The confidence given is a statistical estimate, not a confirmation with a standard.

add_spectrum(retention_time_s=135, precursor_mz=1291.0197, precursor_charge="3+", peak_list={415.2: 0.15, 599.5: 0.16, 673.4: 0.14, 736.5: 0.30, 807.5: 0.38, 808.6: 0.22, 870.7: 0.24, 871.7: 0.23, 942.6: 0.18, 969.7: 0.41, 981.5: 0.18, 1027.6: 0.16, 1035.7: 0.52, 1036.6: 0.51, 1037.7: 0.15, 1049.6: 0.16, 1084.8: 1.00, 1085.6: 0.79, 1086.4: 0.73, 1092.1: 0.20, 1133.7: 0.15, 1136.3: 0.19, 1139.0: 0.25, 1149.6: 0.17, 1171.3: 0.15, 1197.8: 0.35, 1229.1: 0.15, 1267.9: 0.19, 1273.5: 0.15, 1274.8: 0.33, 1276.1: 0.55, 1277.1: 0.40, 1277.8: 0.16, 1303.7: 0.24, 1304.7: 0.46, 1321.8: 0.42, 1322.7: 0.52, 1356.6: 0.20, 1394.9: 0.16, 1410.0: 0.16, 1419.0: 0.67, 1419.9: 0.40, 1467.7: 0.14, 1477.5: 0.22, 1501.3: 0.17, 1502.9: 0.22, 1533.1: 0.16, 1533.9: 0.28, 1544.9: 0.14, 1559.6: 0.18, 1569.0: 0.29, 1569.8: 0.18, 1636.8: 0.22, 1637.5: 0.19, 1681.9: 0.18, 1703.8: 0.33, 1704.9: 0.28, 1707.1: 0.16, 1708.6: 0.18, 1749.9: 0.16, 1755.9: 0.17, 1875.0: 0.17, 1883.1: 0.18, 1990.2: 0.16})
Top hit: [Delta:H(2)C(2)]-LGFAIAHALDNTAPAVDGIDSDLQNKIDVIVQALAGAK
Confidence in the match: speculative
Interpreted peaks:
1084.8 → y11 or y21^2
1419.0 → y28^2
1276.1 → y25^2
1035.7 → b10
1321.8 → b13
969.7 → y10
807.5 → b8
1197.8 → y12
736.5 → b7
870.7 → y9
1303.7 → b13-H2O
808.6 → b8 isotope
1636.8 → y32^2
1092.1 → y32^3
1559.6 → y31-H2O^2
1883.1 → y18
1149.6 → b11
1501.3 → b29^2
599.5 → b6
1533.1 → y30^2
1410.0 → y28-H2O^2
1707.1 → b33^2
415.2 → b4

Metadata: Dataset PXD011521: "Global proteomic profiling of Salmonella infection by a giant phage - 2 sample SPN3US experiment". Proteins were cut into peptides with trypsin. The mass spectrometer used for acquisition was LTQ Orbitrap Velos. Fragment masses are of low resolution, good to about 0.5 m/z.